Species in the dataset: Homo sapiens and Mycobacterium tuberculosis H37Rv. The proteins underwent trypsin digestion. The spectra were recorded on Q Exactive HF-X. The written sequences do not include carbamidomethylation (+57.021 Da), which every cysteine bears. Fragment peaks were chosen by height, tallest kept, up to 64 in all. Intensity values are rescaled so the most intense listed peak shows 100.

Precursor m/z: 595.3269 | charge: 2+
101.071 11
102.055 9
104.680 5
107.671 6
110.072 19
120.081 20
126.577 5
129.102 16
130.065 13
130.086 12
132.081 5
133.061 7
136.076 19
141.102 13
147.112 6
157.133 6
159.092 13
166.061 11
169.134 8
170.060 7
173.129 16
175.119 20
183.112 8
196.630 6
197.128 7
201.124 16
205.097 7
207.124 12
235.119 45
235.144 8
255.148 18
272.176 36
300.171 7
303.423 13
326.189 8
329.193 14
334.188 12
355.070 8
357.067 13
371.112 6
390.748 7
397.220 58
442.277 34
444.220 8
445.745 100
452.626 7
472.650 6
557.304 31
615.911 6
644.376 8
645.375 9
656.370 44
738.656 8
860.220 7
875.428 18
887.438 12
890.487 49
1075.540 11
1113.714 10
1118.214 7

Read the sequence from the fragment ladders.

The neutral mass calculated from the precursor m/z 595.3269 and charge 2+ is 1188.639 Da.

Beginning at water plus a proton (19.018), read the y ions from the C-terminus:
y1 175.119: +156.101 = R
y3 329.193: +154.074 = a gap that could be G + P
y4 442.277: +113.084 = L/I
y5 557.304: +115.027 = D
y6 656.370: +99.066 = V
y8 890.487: +234.117 = a gap that could be A + Y, or F + S, or H + P
How far from the last y ion to MH+? 299.16 = a gap that could be L/I + W

From the N-terminus, the b series, with one proton (1.007) as its origin:
b2 300.171: +299.164 = a gap that could be L/I + W
b3 397.220: +97.049 = P

From b 397.220, y 656.370 and the neutral mass: 137.06 = H

Partial sequence: <299.164>PHVDL<154.074>R. Read L as L or I.

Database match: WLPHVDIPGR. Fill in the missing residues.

WL weighs 299.163, for the gap of 299.164.
PG weighs 154.074, for the gap of 154.074.
The peptide's calculated mass is 1188.640 Da.

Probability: 99%
Interpreted peaks: y8++ (445.745), b3+ (397.220), y8+ (890.487), internal-PH (235.119), y6+ (656.370), a2+ (272.176), y4+ (442.277), y5+ (557.304), y1+ (175.119), immonium H (110.072), y3+ (329.193), immonium W (159.092), internal-PH-CO (207.124), internal-PHV (334.188), b2+ (300.171)